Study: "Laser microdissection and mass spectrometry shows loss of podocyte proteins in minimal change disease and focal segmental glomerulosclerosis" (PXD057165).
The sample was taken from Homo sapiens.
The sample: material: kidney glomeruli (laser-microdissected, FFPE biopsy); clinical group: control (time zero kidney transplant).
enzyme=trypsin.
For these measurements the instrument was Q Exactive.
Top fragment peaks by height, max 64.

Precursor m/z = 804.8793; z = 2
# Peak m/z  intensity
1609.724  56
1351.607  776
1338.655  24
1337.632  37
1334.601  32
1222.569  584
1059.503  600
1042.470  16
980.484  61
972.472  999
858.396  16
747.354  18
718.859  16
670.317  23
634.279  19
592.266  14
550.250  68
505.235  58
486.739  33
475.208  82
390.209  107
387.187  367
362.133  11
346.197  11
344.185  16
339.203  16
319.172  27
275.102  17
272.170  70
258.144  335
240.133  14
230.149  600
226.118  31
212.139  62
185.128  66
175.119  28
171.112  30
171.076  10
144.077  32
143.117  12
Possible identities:
1. (cam)-SIEYSPQLEDAGSR (70%)
Assigned peaks:
ion	m/z
y9+	972.472
y12+	1351.607
y10+	1059.503
a2+	230.149
y11+	1222.569
b3+	387.187
b2+	258.144
y4+	390.209
b4+	550.250
y5+	505.235
y9++	486.739
PQ internal	226.118
y1+	175.119
y3+	319.172
y6+	634.279
y7+	747.354
y10-NH3+	1042.470
y8-NH3+	858.396
PQL internal	339.203
b2-H2O+	240.133